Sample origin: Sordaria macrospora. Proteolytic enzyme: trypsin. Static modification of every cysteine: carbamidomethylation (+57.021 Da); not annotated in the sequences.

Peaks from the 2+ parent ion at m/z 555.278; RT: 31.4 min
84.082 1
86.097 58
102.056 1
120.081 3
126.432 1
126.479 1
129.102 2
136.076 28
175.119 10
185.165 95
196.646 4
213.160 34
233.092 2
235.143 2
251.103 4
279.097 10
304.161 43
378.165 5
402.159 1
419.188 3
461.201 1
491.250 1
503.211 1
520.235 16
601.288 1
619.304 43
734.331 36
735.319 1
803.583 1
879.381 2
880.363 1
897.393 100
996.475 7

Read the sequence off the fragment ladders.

Since the precursor at m/z 555.278 has charge 2+, its neutral mass is 1108.541 Da.

Start at 19.018 (water plus a proton) and follow the y series from the C-terminus:
y1 175.119: +156.101 = R
y2 304.161: +129.042 = E
y3 419.188: +115.027 = D
y4 520.235: +101.047 = T
y5 619.304: +99.069 = V
y6 734.331: +115.027 = D
y7 897.393: +163.062 = Y
The whole peptide (MH+) lies 212.16 above the last y ion, matching possibly L/I + V

b ions read from the N-terminal end; the starting point is a proton (1.007):
b2 213.160: +212.153 = possibly L/I + V
b4 491.250: +278.090 = possibly D + Y, or F + M, or M + M(+15.99)

Sequence with mass gaps: [212.153 Da]YDVTDER.

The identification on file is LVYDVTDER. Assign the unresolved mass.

- LV: calculated 212.152, observed 212.153
The peptide's calculated mass is 1108.540 Da.

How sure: 99%
Fragment ions:
immonium L/I 86.10
immonium E 102.06
immonium Y 136.08
y1 175.12
a2 185.17
b2 213.16
YD-CO internal 251.10
YD internal 279.10
y2 304.16
VYD internal 378.17
y3-NH3 402.16
y3 419.19
b4 491.25
y4-NH3 503.21
y4 520.24
y5-H2O 601.29
y5 619.30
y6 734.33
y7-H2O 879.38
y7-NH3 880.36
y7 897.39